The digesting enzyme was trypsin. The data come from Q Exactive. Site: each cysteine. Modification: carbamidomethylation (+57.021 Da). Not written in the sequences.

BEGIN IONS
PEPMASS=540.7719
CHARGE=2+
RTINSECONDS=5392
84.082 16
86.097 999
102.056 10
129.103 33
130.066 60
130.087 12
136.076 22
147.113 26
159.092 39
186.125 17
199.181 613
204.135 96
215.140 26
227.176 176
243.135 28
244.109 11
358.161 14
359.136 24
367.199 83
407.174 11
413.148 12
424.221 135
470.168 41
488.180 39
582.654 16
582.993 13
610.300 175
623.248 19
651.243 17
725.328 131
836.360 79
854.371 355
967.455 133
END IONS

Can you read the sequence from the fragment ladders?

The neutral mass calculated from the precursor m/z 540.7719 and charge 2+ is 1079.529 Da.

y series, C-terminal residue first, counted from water plus a proton (19.018):
y1 147.113: +128.095 = K
y2 204.135: +57.022 = G
y3 367.199: +163.064 = Y
y4 424.221: +57.022 = G
y5 610.300: +186.079 = W
y6 725.328: +115.028 = D
y7 854.371: +129.043 = E
y8 967.455: +113.084 = L/I
Remaining mass between the last y ion and MH+: 113.08 = L/I

The match is LLEDWGYGK (calculated mass 1079.529 Da). Note that the steps do not separate L from I.

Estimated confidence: 0.99
Labelled peaks:
immonium K-NH3	84.082
immonium L/I	86.097
immonium E	102.056
y1-H2O	129.103
y1-NH3	130.087
immonium Y	136.076
y1	147.113
immonium W	159.092
y2-H2O	186.125
a2	199.181
y2	204.135
int. LE-CO	215.140
b2	227.176
int. LE	243.135
int. WG	244.109
int. LED	358.161
int. DWG	359.136
y3	367.199
int. WGY	407.174
y4	424.221
int. EDWG	488.180
y5	610.300
y6	725.328
y7-H2O	836.360
y7	854.371
y8	967.455